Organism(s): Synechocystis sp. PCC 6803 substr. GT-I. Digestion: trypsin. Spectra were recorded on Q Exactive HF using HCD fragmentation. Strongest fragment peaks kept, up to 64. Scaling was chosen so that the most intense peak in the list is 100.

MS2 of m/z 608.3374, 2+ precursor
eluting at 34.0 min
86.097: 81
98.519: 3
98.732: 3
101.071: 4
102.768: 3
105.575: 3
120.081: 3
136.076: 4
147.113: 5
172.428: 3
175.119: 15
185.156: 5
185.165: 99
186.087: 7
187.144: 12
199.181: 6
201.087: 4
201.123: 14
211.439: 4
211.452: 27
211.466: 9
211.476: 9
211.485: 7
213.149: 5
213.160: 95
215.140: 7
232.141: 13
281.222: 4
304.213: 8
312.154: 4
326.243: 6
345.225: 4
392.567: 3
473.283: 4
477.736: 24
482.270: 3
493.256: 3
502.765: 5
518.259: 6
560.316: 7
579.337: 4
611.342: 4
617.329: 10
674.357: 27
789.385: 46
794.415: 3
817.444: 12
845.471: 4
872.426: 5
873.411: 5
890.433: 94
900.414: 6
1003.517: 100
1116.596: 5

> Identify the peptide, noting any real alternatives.
VLLTDNSQIGR
Conf.: confident
Competing matches: none close

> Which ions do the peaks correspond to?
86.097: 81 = imm. L/I
98.519: 3 = unassigned
98.732: 3 = unassigned
101.071: 4 = imm. Q
102.768: 3 = unassigned
105.575: 3 = unassigned
120.081: 3 = unassigned
136.076: 4 = unassigned
147.113: 5 = unassigned
172.428: 3 = unassigned
175.119: 15 = y1
185.156: 5 = unassigned
185.165: 99 = a2
186.087: 7 = unassigned
187.144: 12 = internal-LT-CO
199.181: 6 = unassigned
201.087: 4 = unassigned
201.123: 14 = unassigned
211.439: 4 = unassigned
211.452: 27 = unassigned
211.466: 9 = unassigned
211.476: 9 = unassigned
211.485: 7 = unassigned
213.149: 5 = unassigned
213.160: 95 = b2
215.140: 7 = internal-LT
232.141: 13 = y2
281.222: 4 = unassigned
304.213: 8 = unassigned
312.154: 4 = unassigned
326.243: 6 = b3
345.225: 4 = y3
392.567: 3 = unassigned
473.283: 4 = y4
477.736: 24 = unassigned
482.270: 3 = unassigned
493.256: 3 = y9-H2O++
502.765: 5 = unassigned
518.259: 6 = unassigned
560.316: 7 = y5
579.337: 4 = unassigned
611.342: 4 = unassigned
617.329: 10 = unassigned
674.357: 27 = y6
789.385: 46 = y7
794.415: 3 = unassigned
817.444: 12 = unassigned
845.471: 4 = unassigned
872.426: 5 = y8-H2O
873.411: 5 = y8-NH3
890.433: 94 = y8
900.414: 6 = unassigned
1003.517: 100 = y9
1116.596: 5 = y10

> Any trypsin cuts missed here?
Count: 0.

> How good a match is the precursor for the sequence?
-1.4 ppm, based on a calculated m/z of 608.3382.